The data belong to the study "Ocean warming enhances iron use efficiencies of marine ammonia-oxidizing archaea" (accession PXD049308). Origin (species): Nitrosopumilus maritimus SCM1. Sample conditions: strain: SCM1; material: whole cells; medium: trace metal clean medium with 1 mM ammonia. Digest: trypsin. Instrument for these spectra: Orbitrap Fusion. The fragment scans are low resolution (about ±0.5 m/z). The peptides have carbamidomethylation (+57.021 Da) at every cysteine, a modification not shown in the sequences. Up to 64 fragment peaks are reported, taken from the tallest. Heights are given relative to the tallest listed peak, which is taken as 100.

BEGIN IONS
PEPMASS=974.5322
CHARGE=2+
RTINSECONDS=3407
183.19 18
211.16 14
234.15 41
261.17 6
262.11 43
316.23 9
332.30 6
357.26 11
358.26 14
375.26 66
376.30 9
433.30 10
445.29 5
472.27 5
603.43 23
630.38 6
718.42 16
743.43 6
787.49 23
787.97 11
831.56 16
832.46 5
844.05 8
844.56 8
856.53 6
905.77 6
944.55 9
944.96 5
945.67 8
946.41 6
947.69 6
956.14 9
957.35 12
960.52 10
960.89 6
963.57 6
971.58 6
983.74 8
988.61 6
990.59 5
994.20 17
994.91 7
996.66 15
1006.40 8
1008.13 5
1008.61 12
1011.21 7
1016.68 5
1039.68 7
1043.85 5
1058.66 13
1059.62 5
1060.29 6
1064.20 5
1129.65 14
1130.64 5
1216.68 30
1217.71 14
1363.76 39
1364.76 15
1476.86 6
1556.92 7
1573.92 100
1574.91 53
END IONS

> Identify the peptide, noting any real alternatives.
NFLPIFSANLIDGLTANK
ID confidence: 99%

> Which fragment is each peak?
y2 261.17
y3 332.30
y4 433.30
y6 603.43
y7 718.42
y8 831.56
y9 944.55
y10 1058.66
y11 1129.65
y12 1216.68
y13 1363.76
y14 1476.86
y15 1573.92
y15(2+) 787.49
y16(2+) 844.05
b2 262.11
b3 375.26
b4 472.27
y15-NH3 1556.92
b3-H2O 357.26
b3-NH3 358.26
a2 234.15
b3 13C 376.30
y8 13C 832.46
y10 13C 1059.62
y11 13C 1130.64
y12 13C 1217.71
y13 13C 1364.76
y15 13C 1574.91

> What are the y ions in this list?
y2, y3, y4, y6, y7, y8, y9, y10, y11, y12, y13, y14, y15 and y16.

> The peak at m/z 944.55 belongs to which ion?
The signal at m/z 944.55 corresponds to y9, namely the last 9 residues (LIDGLTANK), charge 1+.

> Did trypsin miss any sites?
None present.

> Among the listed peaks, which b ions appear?
b2, b3 and b4.